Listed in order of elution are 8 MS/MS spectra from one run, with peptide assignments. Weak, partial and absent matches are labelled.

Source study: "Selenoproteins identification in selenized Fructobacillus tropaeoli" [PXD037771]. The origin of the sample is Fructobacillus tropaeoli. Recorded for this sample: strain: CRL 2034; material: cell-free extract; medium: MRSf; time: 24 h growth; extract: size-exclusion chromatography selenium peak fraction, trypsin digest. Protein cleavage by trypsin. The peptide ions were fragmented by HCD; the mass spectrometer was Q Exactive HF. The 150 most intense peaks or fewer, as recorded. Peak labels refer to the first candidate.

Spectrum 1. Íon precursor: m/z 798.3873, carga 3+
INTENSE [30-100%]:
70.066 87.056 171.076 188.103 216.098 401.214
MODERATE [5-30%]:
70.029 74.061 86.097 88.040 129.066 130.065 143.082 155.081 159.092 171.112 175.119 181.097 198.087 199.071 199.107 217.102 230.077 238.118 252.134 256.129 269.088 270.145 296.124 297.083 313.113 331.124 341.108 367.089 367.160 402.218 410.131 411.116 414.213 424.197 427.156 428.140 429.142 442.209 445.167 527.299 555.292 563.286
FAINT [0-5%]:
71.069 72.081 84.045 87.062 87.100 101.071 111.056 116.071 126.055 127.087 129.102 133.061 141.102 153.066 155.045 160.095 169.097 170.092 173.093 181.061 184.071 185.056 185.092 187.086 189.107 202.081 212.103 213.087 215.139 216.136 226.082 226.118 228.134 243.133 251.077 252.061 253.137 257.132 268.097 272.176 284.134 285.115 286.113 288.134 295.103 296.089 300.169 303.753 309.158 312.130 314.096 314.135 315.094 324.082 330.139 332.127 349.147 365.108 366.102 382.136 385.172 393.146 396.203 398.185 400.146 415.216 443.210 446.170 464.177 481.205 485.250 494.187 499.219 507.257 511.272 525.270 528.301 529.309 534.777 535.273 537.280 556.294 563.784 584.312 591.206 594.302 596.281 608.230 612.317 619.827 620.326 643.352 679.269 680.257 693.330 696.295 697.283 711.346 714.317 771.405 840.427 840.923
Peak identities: 175.119 [y(1) +R], 401.214 [y(3) +PE], 529.309 [y(4) +K], 643.352 [y(5) +N], 771.405 [y(6) +Q], 534.777 [y(9) 2+ +PAE], 563.286 [y(10) 2+ +G], 619.827 [y(11) 2+ +I], 840.427 [y(15) 2+], 216.098 [b(2) +NT], 330.139 [b(3) +N], 445.167 [b(4) +D], 198.087 [b(2)-H2O], 199.071 [b(2)-NH3], 312.130 [b(3)-H2O], 313.113 [b(3)-NH3], 427.156 [b(4)-H2O], 428.140 [b(4)-NH3], 696.295 [b(7)-H2O], 697.283 [b(7)-NH3], 87.056 [a(1)], 188.103 [a(2)], 127.087 [int. PG-CO], 141.102 [int. AP-CO], 155.081 [int. PG], 169.097 [int. AP], 171.112 [int. IG], 173.093 [int. TA], 181.097 [int. PT-H2O], 185.092 [int. DP-CO], 199.107 [int. PT], 202.081 [int. ND-CO], 213.087 [int. DP], 226.118 [int. APG], 230.077 [int. ND], 238.118 [int. PGT-H2O], 252.134 [int. PTA-H2O], 256.129 [int. PGT], 270.145 [int. PTA], 272.176 [int. WI-CO], 288.134 [int. TW], 296.124 [int. DPT-H2O], 300.169 [int. WI], 314.135 [int. DPT], 331.124 [int. TND], 385.172 [int. DPTA], 442.209 [int. PGTW], 525.270 [int. PTAPGT], 555.292 [int. PGTWI], 612.317 [int. PGTWIG], 70.066 [imm. P], 74.061 [imm. T], 84.045 [imm. E-H2O], 86.097 [imm. L/I], 88.040 [imm. D], 101.071 [imm. Q], 159.092 [imm. W], 71.069 [imm. P isotope], 87.100 [imm. L/I isotope], 160.095 [imm. W isotope], 189.107 [a(2) isotope], 217.102 [b(2) isotope], 253.137 [int. PTA-H2O isotope], 257.132 [int. PGT isotope], 332.127 [int. TND isotope], 402.218 [y(3) isotope], 429.142 [b(4)-NH3 isotope], 443.210 [int. PGTW isotope], 446.170 [b(4) isotope], 556.294 [int. PGTWI isotope], 563.784 [y(10) 2+ isotope], 620.326 [y(11) 2+ isotope], 840.923 [y(15) 2+ isotope]
Interpretation: NTNDPTAPGTWIGPAEQNKPER
P(correct): 99%
Monoisotopic mass: 2392.1408 Da
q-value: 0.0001
Protein match: Aspartokinase (FTRO_0021060, A0A3F3HD24)
Precursor neutral mass: 2392.140 Da

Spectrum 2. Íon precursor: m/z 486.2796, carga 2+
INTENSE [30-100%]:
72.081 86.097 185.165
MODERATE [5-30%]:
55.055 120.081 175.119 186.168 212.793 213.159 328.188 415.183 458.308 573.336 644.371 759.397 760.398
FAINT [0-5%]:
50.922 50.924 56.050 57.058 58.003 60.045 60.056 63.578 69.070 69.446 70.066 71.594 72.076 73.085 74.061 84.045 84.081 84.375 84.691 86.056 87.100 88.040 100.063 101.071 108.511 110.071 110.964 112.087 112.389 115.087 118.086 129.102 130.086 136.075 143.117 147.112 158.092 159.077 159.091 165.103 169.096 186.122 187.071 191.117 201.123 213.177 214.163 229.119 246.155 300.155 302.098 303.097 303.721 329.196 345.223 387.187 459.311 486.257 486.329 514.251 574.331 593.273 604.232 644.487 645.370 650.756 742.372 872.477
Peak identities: 175.119 [y(1) +R], 246.155 [y(2) +A], 345.223 [y(3) +V], 458.308 [y(4) +L], 573.336 [y(5) +D], 644.371 [y(6) +A], 759.397 [y(7) +D], 872.477 [y(8) +I], 213.159 [b(2) +VI], 328.188 [b(3) +D], 514.251 [b(5) +AD], 158.092 [y(1)-NH3], 742.372 [y(7)-NH3], 185.165 [a(2)], 486.257 [a(5)], 159.077 [int. DA-CO], 187.071 [int. DA], 201.123 [int. ID-CO], 229.119 [int. ID], 300.155 [int. IDA], 302.098 [int. DAD], 415.183 [int. IDAD], 72.081 [imm. V], 86.097 [imm. L/I], 88.040 [imm. D], 112.087 [imm. R-NH3], 73.085 [imm. V isotope], 87.100 [imm. L/I isotope], 186.168 [a(2) isotope], 214.163 [b(2) isotope], 459.311 [y(4) isotope], 645.370 [y(6) isotope], 760.398 [y(7) isotope]
Interpretation: VIDADLVAR
P(correct): 99%
Monoisotopic mass: 970.5447 Da
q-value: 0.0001
Protein match: Dephospho-CoA kinase (coaE, A0ABM9MZ83)
Precursor neutral mass: 970.545 Da

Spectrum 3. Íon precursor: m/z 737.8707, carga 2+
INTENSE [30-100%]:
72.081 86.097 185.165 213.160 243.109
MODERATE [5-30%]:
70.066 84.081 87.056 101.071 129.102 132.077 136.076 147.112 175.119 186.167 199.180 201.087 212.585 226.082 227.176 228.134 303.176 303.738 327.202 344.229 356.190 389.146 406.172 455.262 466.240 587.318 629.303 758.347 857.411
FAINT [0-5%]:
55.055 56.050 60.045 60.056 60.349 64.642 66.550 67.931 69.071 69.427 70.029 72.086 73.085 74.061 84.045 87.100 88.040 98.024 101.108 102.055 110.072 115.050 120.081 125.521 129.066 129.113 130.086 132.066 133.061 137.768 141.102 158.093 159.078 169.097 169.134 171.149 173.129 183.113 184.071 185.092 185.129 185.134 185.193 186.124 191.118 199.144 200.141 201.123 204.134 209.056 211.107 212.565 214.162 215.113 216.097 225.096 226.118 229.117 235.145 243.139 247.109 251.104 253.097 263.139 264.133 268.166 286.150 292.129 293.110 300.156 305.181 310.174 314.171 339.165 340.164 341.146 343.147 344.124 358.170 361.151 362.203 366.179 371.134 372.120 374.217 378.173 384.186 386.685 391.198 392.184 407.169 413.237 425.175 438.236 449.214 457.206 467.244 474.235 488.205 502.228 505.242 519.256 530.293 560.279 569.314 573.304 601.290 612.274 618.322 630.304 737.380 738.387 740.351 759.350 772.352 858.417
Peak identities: 175.119 [y(1) +R], 303.176 [y(2) +Q], 466.240 [y(3) +Y], 629.303 [y(4) +Y], 758.347 [y(5) +E], 857.411 [y(6) +V], 213.160 [b(2) +VI], 327.202 [b(3) +N], 455.262 [b(4) +Q], 618.322 [b(5) +Y], 158.093 [y(1)-NH3], 286.150 [y(2)-NH3], 449.214 [y(3)-NH3], 612.274 [y(4)-NH3], 502.228 [y(7)-NH3 2+], 310.174 [b(3)-NH3], 438.236 [b(4)-NH3], 185.165 [a(2)], 200.141 [int. IN-CO], 201.123 [int. VE-CO], 211.107 [int. VE-H2O], 215.113 [int. NQ-CO], 228.134 [int. IN], 229.117 [int. VE], 235.145 [int. YV-CO], 243.109 [int. NQ], 263.139 [int. YV], 264.133 [int. QY-CO], 292.129 [int. QY], 356.190 [int. INQ], 391.198 [int. QYV], 392.184 [int. YVE], 406.172 [int. NQY], 505.242 [int. NQYV], 519.256 [int. INQY], 72.081 [imm. V], 84.045 [imm. E-H2O], 86.097 [imm. L/I], 87.056 [imm. N], 101.071 [imm. Q], 102.055 [imm. E], 129.113 [imm. R], 136.076 [imm. Y], 73.085 [imm. V isotope], 87.100 [imm. L/I isotope], 186.167 [a(2) isotope], 214.162 [b(2) isotope], 467.244 [y(3) isotope], 630.304 [y(4) isotope], 759.350 [y(5) isotope], 858.417 [y(6) isotope]
Interpretation: VINQYVEYYQR
P(correct): 99%
Monoisotopic mass: 1473.7252 Da
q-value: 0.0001
Precursor neutral mass: 1473.727 Da
Probable second peptide in the scan: KNDLTFGIGPAGTGK (2+, m/z 738.39): 147.112 [y(1)], 204.134 [y(2)], 305.181 [y(3)], 358.170 [b(3)], 362.203 [y(4)], 530.293 [y(6)], 587.318 [y(7)]

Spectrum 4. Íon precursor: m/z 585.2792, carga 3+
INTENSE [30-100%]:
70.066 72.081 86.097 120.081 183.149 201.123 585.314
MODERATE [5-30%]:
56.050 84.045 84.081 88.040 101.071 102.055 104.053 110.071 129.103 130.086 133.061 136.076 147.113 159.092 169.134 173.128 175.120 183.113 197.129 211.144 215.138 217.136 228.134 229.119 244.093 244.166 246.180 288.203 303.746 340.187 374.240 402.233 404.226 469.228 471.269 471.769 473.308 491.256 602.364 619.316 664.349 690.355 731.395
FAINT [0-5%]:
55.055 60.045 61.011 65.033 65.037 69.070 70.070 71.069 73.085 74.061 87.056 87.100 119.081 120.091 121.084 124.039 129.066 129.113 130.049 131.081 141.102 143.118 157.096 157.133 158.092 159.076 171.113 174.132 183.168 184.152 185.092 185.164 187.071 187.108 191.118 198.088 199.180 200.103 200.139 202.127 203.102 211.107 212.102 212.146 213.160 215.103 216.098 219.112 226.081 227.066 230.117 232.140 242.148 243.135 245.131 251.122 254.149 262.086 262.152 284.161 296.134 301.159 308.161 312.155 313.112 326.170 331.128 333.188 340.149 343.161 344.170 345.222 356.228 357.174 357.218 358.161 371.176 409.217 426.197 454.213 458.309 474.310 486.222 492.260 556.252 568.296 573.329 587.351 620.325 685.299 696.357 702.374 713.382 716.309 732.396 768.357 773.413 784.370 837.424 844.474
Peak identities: 175.120 [y(1) +R], 262.152 [y(2) +S], 333.188 [y(3) +A], 404.226 [y(4) +A], 491.256 [y(5) +S], 619.316 [y(6) +Q], 690.355 [y(7) +A], 837.424 [y(8) +F], 244.093 [b(2) +DQ], 343.161 [b(3) +V], 158.092 [y(1)-NH3], 301.159 [y(6)-H2O 2+], 226.081 [b(2)-H2O], 227.066 [b(2)-NH3], 768.357 [b(7)-H2O], 88.040 [a(1)], 216.098 [a(2)], 313.112 [int. NES-H2O], 331.128 [int. NES], 60.045 [imm. S], 72.081 [imm. V], 84.045 [imm. E-H2O], 86.097 [imm. L/I], 87.056 [imm. N], 101.071 [imm. Q], 102.055 [imm. E], 104.053 [imm. M], 120.081 [imm. F], 129.113 [imm. R], 73.085 [imm. V isotope], 87.100 [imm. L/I isotope], 121.084 [imm. F isotope], 492.260 [y(5) isotope], 620.325 [y(6) isotope]
Interpretation: DQVNESIMFAQSAASR
P(correct): 99%
Monoisotopic mass: 1752.8101 Da
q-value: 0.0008
Protein match: Interacts with FtsZ and MinD (DivIVA) (FTRO_0012580, A0A3F3GWU6)
Precursor neutral mass: 1752.816 Da
Probable second peptide in the scan: DLPLEEVQVK (2+, m/z 585.33): 147.113 [y(1)], 229.119 [b(2)], 246.180 [y(2)], 326.170 [b(3)], 374.240 [y(3)], 473.308 [y(4)], 568.296 [b(5)], 731.395 [y(6)], 844.474 [y(7)]

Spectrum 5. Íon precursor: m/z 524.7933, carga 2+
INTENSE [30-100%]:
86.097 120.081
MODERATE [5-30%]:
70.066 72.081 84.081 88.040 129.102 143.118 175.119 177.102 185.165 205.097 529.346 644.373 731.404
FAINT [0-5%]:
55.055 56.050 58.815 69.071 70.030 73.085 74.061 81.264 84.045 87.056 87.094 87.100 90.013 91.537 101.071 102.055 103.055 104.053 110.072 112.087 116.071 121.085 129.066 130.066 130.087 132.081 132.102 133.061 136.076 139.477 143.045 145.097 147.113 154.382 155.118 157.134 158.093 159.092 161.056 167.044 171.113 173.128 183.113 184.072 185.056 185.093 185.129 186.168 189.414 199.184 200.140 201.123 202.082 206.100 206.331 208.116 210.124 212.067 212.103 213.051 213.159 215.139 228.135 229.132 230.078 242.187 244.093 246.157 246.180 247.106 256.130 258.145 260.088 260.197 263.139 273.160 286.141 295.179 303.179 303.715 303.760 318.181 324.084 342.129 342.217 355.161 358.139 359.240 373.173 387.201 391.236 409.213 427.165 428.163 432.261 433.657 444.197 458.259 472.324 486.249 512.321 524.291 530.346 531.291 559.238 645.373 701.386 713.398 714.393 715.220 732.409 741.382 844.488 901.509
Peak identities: 175.119 [y(1) +R], 246.157 [y(2) +A], 359.240 [y(3) +I], 472.324 [y(4) +L], 529.346 [y(5) +G], 644.373 [y(6) +D], 731.404 [y(7) +S], 844.488 [y(8) +L], 901.509 [y(9) +G], 205.097 [b(2) +FG], 318.181 [b(3) +L], 158.093 [y(1)-NH3], 229.132 [y(2)-NH3], 342.217 [y(3)-NH3], 512.321 [y(5)-NH3], 713.398 [y(7)-H2O], 387.201 [b(4)-H2O], 177.102 [a(2)], 143.118 [int. GL-CO], 157.134 [int. IA-CO], 171.113 [int. GL], 173.128 [int. LS-CO], 183.113 [int. LS-H2O], 185.129 [int. IA], 201.123 [int. LS], 258.145 [int. GLS], 260.088 [int. SDG], 286.141 [int. DGL], 373.173 [int. GLSD], 86.097 [imm. L/I], 88.040 [imm. D], 112.087 [imm. R-NH3], 120.081 [imm. F], 87.100 [imm. L/I isotope], 121.085 [imm. F isotope], 206.100 [b(2) isotope], 530.346 [y(5) isotope], 645.373 [y(6) isotope], 732.409 [y(7) isotope]
Interpretation: FGLSDGLIAR
P(correct): 99%
Monoisotopic mass: 1047.5713 Da
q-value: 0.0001
Precursor neutral mass: 1047.572 Da

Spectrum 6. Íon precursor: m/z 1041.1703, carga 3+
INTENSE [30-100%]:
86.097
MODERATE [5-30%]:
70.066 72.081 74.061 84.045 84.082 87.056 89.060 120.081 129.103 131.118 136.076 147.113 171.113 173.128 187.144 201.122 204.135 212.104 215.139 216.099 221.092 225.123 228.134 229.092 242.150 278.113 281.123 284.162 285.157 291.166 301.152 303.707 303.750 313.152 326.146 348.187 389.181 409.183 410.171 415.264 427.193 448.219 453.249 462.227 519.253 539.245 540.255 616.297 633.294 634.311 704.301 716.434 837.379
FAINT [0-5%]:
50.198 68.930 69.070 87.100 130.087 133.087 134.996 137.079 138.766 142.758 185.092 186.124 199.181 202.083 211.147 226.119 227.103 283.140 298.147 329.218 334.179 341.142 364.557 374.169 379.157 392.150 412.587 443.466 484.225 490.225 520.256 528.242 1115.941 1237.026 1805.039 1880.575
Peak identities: 147.113 [y(1) +K], 74.061 [y(1) 2+], 204.135 [y(2) +G], 291.166 [y(3) +S], 348.187 [y(4) +G], 634.311 [y(13) 2+], 202.083 [b(2) +SN], 374.169 [b(4) +AT], 129.103 [y(1)-H2O], 130.087 [y(1)-NH3], 186.124 [y(2)-H2O], 72.081 [imm. V], 84.045 [imm. E-H2O], 84.082 [imm. K-NH3], 86.097 [imm. L/I], 87.056 [imm. N], 120.081 [imm. F], 136.076 [imm. Y], 87.100 [imm. L/I isotope], 137.079 [imm. Y isotope]
Interpretation: SNATKAIDEISFDIYEGETFGLVGESGSGK
P(correct): 60%
Precursor neutral mass: 3120.489 Da

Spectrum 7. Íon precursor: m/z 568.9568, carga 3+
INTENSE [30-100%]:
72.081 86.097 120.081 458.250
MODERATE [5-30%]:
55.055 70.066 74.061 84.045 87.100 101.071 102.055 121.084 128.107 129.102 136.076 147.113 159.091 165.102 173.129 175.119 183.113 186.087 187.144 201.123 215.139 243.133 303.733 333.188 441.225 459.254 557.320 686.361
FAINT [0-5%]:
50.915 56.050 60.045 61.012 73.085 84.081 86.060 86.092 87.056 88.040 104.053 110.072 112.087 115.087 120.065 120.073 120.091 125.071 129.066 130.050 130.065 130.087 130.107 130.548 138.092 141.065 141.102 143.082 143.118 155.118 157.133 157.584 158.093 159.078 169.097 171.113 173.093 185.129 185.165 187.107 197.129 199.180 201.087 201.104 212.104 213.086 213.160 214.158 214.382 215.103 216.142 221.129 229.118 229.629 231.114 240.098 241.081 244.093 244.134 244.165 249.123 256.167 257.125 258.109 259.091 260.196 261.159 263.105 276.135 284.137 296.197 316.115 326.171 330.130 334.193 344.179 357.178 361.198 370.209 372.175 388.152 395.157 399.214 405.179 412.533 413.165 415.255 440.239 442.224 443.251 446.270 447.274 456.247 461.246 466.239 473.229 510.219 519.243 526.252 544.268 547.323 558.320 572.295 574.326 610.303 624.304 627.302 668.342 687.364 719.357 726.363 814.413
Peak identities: 175.119 [y(1) +R], 361.198 [y(2) +W], 458.250 [y(3) +P], 229.629 [y(3) 2+], 557.320 [y(4) +V], 686.361 [y(5) +E], 814.413 [y(6) +Q], 201.123 [b(2) +VT], 443.251 [b(4) +LE], 572.295 [b(5) +E], 158.093 [y(1)-NH3], 440.239 [y(3)-H2O], 441.225 [y(3)-NH3], 183.113 [b(2)-H2O], 296.197 [b(3)-H2O], 726.363 [b(7)-H2O], 173.129 [a(2)], 415.255 [a(4)], 173.093 [int. AT], 187.144 [int. TL-CO], 197.129 [int. VP], 201.087 [int. EA], 215.139 [int. TL], 221.129 [int. TF-CO], 229.118 [int. EV], 231.114 [int. TF-H2O], 240.098 [int. QE-H2O], 241.081 [int. EE-H2O], 243.133 [int. LE], 249.123 [int. TF], 258.109 [int. QE], 259.091 [int. EE], 276.135 [int. FQ], 326.171 [int. EVP], 330.130 [int. EEA], 344.179 [int. TLE], 357.178 [int. QEV], 372.175 [int. LEE], 405.179 [int. FQE], 70.066 [imm. P], 72.081 [imm. V], 74.061 [imm. T], 84.045 [imm. E-H2O], 86.097 [imm. L/I], 101.071 [imm. Q], 102.055 [imm. E], 112.087 [imm. R-NH3], 120.081 [imm. F], 159.091 [imm. W], 73.085 [imm. V isotope], 87.100 [imm. L/I isotope], 121.084 [imm. F isotope], 216.142 [int. TL isotope], 244.134 [int. LE isotope], 459.254 [y(3) isotope], 558.320 [y(4) isotope], 687.364 [y(5) isotope]
Interpretation: VTLEEATFQEVPWR
P(correct): 99%
Monoisotopic mass: 1703.8519 Da
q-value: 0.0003
Protein match: Cysteine desulfurase (R53137_KAKDMLNK_01311, A0ABM9MZF2)
Precursor neutral mass: 1703.849 Da

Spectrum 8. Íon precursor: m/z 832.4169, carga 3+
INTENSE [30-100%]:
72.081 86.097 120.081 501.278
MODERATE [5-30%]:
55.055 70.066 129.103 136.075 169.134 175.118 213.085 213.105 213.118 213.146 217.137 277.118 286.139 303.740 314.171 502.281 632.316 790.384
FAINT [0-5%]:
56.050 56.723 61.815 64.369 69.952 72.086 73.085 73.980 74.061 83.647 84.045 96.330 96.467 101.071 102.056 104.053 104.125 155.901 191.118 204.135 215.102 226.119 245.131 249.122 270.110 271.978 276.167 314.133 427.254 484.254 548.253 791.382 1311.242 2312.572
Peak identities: 175.118 [y(1) +R], 276.167 [y(2) +T], 501.278 [y(4) +PQ], 632.316 [y(5) +M], 790.384 [y(7) +GT], 245.131 [b(2) +IM], 548.253 [b(5) +GM[+15.9949]V], 484.254 [y(4)-NH3], 217.137 [a(2)], 215.102 [int. VD], 226.119 [int. PQ], 249.122 [int. FE-CO], 277.118 [int. FE], 286.139 [int. VDA], 314.171 [int. VVD], 427.254 [int. LVVD], 70.066 [imm. P], 72.081 [imm. V], 74.061 [imm. T], 84.045 [imm. E-H2O], 86.097 [imm. L/I], 101.071 [imm. Q], 102.056 [imm. E], 104.053 [imm. M], 120.081 [imm. F], 73.085 [imm. V isotope], 502.281 [y(4) isotope], 791.382 [y(7) isotope]
Interpretation: IMGM[+15.9949]VDGVLLVVDAFEGTMPQTR
P(correct): 85%
Monoisotopic mass: 2494.2270 Da
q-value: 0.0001
Protein match: Large ribosomal subunit assembly factor BipA (bipA, A0A3F3H0F6)
Precursor neutral mass: 2494.229 Da